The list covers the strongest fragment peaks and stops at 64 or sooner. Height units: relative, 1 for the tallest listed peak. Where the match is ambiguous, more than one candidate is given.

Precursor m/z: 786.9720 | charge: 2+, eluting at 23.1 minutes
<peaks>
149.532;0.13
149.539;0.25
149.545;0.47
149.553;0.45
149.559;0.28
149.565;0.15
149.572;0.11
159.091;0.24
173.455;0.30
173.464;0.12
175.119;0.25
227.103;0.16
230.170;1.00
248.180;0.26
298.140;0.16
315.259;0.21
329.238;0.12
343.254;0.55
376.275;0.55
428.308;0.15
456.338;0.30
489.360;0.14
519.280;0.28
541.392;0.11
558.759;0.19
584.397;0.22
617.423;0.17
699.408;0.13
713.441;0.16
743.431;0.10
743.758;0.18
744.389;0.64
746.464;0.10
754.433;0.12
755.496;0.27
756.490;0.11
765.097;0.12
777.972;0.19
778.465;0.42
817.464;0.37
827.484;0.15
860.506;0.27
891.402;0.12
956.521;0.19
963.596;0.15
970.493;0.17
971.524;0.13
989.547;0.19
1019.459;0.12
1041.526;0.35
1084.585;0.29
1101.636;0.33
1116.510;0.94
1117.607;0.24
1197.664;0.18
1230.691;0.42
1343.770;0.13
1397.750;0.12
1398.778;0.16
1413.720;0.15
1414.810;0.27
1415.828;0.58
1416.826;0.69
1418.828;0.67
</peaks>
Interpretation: [+229.1629]-LLQENEQLK[+229.1629]
P(correct): 0.99
Mods: a TMT 6/10/11-plex tag on the N-terminus and a TMT 6/10/11-plex tag on K9
Chemical formula: C64[13C]8H123N15[15N]2O21
Mass error: +0.4 ppm
Explained intensity: 34%
Bond coverage: 8 of 8
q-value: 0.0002
Organism: Homo sapiens
Peak assignments: 376.275 -> y1, 489.360 -> y2, 617.423 -> y3, 746.464 -> y4, 860.506 -> y5, 989.547 -> y6, 1117.607 -> y7, 1230.691 -> y8, 343.254 -> b1, 456.338 -> b2, 584.397 -> b3, 713.441 -> b4, 827.484 -> b5, 956.521 -> b6, 1084.585 -> b7, 1197.664 -> b8, 315.259 -> a1, 777.972 -> prec-H2O++, 778.465 -> prec-NH3++, 230.170 -> tag ion

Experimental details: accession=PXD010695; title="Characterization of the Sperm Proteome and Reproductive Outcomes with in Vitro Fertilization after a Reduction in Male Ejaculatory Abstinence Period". Organism: Homo sapiens. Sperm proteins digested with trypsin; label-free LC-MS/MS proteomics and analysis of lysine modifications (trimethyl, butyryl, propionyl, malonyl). Recorded for this sample: material: sperm from semen; clinical group: normal. Proteolysis: trypsin. Acquired on Orbitrap Fusion with HCD.